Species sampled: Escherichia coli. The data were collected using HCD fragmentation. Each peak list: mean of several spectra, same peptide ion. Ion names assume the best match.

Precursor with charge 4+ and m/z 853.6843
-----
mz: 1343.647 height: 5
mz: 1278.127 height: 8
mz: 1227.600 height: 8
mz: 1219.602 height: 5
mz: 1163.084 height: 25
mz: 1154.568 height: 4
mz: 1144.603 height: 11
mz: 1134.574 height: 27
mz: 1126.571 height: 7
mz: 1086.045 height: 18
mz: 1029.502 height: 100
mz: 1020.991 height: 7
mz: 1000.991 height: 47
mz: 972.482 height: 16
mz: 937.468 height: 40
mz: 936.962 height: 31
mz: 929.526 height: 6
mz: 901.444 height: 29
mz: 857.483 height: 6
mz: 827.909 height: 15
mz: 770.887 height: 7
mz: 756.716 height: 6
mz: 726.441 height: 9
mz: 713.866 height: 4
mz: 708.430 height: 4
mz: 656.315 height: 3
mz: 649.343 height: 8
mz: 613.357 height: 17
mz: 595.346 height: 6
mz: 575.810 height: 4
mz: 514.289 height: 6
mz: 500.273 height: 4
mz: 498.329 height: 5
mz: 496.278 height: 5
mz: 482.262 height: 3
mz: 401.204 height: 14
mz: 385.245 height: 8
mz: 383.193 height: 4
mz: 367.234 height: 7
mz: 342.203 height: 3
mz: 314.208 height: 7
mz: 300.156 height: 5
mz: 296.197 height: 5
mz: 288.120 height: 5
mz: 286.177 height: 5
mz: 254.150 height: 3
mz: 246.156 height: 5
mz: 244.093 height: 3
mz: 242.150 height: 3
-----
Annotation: 656.315 is y5, 575.810 is y10 2+, 649.343 is y11 2+, 713.866 is y12 2+, 770.887 is y13 2+, 827.909 is y14 2+, 901.444 is y15 2+, 936.962 is y16 2+, 972.482 is y17 2+, 1000.991 is y18 2+, 1029.502 is y19 2+, 1086.045 is y20 2+, 1134.574 is y21 2+, 756.716 is y21 3+, 1163.084 is y22 2+, 1227.600 is y23 2+, 1278.127 is y24 2+, 1343.647 is y25 2+, 314.208 is b3, 385.245 is b4, 498.329 is b5, 613.357 is b6, 726.441 is b7, 857.483 is b8, 1144.603 is b11, 1020.991 is y19-NH3 2+, 1154.568 is y22-NH3 2+, 296.197 is b3-H2O, 367.234 is b4-H2O, 595.346 is b6-H2O, 708.430 is b7-H2O, 244.093 is internal NE, 286.177 is internal TAL, 288.120 is internal TEG, 300.156 is internal ALD, 342.203 is internal LDI, 401.204 is internal TALD, 937.468 is y16 2+ isotope
Match: IVTALDIMTEGPLGGAAFNNEFGRPALNGYFR (prob. 99%)
Mods: none
Molecular formula: C154H235N41O45S
Calculated mass: 3410.7081 Da
Intensity explained: 91%
Backbone bonds with an ion: 21 of 31
Protein match: Phosphoribosylformylglycinamidine synthase (purL, P15254)
Location: 359-390
Order not shown by the fragments: I1-T3, G23-L27, N28-R32